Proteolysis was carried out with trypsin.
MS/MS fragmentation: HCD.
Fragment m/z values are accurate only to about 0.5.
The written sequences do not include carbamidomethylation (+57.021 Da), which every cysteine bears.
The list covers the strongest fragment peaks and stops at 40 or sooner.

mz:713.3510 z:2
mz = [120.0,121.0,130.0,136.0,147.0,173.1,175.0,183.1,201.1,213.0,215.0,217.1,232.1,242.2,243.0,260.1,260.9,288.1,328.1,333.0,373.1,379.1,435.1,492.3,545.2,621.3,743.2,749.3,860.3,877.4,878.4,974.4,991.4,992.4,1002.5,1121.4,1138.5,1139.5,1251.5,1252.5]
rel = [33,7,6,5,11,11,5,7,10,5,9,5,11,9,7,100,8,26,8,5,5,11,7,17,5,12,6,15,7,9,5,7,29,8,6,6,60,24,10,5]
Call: (+43.01)-MLFNQQELFGR
P(correct): 80%
Other contenders: n/a
Matched peaks:
ion	m/z
a2	260.1
y9	1138.5
imm F	120.0
y8	991.4
b2	288.1
y9 iso1	1139.5
y4	492.3
y6	749.3
y5	621.3
y2	232.1
a1	147.0
y3	379.1
b10 or y10	1251.5
y2-NH3	215.0
y7	877.4
y8 iso1	992.4
y8-NH3	974.4
b3	435.1
y7-NH3	860.3
y9-NH3	1121.4
y7 iso1	878.4